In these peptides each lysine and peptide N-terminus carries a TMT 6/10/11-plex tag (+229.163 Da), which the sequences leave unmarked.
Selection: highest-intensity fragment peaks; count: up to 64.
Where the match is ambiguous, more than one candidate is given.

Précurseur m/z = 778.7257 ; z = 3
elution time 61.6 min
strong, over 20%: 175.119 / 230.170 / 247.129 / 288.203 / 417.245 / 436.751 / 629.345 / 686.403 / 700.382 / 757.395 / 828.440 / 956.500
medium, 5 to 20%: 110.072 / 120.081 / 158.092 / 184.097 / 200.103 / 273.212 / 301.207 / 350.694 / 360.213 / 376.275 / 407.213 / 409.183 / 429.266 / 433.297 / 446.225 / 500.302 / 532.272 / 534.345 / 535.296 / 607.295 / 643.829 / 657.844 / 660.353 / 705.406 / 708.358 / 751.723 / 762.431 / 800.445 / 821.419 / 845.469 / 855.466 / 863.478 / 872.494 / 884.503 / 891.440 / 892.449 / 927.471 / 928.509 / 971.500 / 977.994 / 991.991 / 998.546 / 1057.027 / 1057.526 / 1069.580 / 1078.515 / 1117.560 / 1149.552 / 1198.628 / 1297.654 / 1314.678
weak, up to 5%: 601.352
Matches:
  AQAEAQQPM[+15.9949]FDALRDELR | very strong
Elemental formula: C96[13C]4H161N28[15N]O33S | Error: -3.6 ppm | Bond coverage: 12 of 17 | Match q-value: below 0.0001 | From protein: Plectin (PLEC, A0A9L0RSR0) | Residues: 1367-1384 | Protein's organism: Equus caballus | Measured neutral mass: 2333.155 Da | Order not fixed by the main ion series: P8-D11, A12-R14
Interpreted peaks:
757.395: parent-CH4SO(3+)
288.203: y2
230.170: whole tag
175.119: y1
629.345: b4
436.751: y7(2+)
417.245: y3
828.440: b6
700.382: b5
956.500: b7
500.302: b3
429.266: b2
301.207: b1
273.212: a1
120.081: imm(F)
872.494: y7
855.466: y7-NH3
532.272: y4
800.445: a6
1117.560: y9-NH3
158.092: y1-NH3
928.509: a7
1314.678: y11-CH4SO
601.352: a4

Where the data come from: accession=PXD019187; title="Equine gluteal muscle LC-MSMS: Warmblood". Sample: Equus caballus. The sample: strain: Warmblood; material: gluteus medius muscle; mixed groups: myofibrillar myopathy and control horses in one TMT10 set; extract: RIPA buffer protein extract, tryptic peptides. enzyme=trypsin. Tandem mass spectra were obtained on Q Exactive HF.